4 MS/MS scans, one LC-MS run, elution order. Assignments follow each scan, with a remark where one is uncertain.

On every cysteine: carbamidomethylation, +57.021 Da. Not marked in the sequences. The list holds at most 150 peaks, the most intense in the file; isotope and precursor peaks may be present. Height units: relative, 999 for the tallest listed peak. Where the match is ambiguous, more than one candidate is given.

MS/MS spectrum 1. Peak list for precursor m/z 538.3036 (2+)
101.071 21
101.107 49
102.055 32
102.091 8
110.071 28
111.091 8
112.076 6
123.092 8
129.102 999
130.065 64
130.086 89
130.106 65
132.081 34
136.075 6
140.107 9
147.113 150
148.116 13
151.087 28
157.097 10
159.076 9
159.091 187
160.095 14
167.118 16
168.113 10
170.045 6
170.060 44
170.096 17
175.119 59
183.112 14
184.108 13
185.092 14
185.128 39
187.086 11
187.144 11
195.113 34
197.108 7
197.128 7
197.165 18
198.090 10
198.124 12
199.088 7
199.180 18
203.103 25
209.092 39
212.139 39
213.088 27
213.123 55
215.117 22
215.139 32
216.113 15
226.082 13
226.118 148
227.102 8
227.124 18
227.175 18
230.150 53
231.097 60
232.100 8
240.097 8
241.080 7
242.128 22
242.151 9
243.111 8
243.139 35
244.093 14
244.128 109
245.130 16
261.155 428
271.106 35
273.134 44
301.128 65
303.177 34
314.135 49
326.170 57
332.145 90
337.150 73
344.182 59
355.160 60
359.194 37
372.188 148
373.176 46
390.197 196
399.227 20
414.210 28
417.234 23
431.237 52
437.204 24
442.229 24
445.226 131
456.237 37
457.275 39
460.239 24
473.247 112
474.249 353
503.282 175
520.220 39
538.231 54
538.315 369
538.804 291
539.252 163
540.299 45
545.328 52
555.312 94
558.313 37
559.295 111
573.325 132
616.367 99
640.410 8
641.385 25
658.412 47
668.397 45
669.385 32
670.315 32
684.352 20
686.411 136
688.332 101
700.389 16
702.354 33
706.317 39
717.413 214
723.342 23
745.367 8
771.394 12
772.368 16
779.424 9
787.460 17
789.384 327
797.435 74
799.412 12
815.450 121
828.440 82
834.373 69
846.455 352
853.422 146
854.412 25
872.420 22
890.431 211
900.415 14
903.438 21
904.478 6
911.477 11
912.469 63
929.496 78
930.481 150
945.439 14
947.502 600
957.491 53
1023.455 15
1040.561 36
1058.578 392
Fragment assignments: 101.107 -> a1, 102.055 -> imm E, 129.102 -> y1-18, 130.086 -> y1-17, 130.106 -> y1-18+i, 147.113 -> y1, 148.116 -> y1+i, 212.139 -> b2-18, 213.123 -> b2-17, 230.150 -> b2, 359.194 -> b3, 540.299 -> b5-17, 700.389 -> y7-17, 717.413 -> y7, 828.440 -> y8-18, 846.455 -> y8, 911.477 -> b9-18, 912.469 -> b9-17, 929.496 -> b9, 930.481 -> y9-17, 947.502 -> y9
Matches:
  KTEVVADSVK, 45%
  none of these, 55%
Neutral mass: 1074.593 Da

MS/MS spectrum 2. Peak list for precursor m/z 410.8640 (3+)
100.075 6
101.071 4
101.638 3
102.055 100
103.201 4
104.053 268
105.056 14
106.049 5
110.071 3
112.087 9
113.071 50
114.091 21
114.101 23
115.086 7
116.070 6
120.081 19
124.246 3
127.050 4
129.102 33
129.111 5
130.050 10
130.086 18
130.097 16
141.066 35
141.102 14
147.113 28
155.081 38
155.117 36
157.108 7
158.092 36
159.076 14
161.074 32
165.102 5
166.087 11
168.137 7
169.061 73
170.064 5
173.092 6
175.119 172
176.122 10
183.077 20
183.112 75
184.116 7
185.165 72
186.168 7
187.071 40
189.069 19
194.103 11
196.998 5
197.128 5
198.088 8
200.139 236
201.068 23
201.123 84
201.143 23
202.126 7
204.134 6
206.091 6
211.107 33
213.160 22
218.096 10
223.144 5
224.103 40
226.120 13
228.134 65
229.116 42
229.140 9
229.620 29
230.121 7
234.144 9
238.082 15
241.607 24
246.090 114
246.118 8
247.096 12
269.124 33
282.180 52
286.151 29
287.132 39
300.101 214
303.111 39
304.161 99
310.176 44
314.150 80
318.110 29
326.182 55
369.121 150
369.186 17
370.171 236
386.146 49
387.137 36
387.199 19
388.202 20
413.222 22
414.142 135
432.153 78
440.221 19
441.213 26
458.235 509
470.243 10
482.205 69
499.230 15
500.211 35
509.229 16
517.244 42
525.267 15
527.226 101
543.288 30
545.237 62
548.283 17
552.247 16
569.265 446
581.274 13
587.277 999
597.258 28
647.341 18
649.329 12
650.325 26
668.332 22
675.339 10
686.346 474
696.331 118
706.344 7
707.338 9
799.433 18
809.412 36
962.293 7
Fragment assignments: nothing assigned
Matches: no confident match
Neutral mass: 1229.570 Da

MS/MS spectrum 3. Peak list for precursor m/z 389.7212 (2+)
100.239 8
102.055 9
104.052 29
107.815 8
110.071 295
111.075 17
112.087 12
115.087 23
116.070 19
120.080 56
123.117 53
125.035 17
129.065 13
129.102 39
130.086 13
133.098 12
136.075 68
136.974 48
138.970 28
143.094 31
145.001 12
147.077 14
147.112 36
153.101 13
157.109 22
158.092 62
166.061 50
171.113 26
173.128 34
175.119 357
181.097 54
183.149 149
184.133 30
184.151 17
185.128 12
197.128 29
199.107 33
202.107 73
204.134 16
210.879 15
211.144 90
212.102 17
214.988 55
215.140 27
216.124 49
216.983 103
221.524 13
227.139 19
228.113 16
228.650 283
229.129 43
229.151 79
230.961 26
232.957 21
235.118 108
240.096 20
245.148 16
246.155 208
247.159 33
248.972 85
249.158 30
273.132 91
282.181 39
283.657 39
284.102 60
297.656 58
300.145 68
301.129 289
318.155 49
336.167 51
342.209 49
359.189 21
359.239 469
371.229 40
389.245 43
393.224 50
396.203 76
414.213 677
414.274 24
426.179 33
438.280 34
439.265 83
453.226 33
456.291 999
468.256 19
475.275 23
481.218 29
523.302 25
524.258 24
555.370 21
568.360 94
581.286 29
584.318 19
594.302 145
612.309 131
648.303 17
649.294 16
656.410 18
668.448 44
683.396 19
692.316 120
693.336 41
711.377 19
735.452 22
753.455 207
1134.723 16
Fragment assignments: nothing assigned
Matches: not identified
Neutral mass: 777.428 Da

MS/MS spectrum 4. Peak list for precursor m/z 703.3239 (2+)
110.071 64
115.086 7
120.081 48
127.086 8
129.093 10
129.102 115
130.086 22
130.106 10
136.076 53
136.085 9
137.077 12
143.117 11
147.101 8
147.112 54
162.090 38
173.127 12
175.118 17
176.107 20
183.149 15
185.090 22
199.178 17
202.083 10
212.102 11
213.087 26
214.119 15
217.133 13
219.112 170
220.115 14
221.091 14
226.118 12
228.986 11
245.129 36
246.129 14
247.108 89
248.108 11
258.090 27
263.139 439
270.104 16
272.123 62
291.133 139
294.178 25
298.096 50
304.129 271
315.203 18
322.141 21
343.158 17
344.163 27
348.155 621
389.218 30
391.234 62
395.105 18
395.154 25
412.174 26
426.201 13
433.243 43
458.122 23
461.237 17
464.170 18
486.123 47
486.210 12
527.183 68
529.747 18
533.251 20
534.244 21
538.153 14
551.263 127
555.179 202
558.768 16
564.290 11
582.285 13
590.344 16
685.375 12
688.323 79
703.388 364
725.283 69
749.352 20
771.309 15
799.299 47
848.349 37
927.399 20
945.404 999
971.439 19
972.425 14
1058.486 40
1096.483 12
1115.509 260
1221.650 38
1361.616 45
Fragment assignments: nothing assigned
Matches: no confident match
Neutral mass: 1404.633 Da

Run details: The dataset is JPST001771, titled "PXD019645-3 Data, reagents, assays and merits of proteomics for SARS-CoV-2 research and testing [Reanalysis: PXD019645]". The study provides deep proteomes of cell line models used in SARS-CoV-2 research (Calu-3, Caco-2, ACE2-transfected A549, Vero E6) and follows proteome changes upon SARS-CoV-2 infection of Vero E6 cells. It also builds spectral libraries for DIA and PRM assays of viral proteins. Sample details: material: cells. Cleavage enzyme: trypsin. Acquired on Orbitrap Fusion Lumos.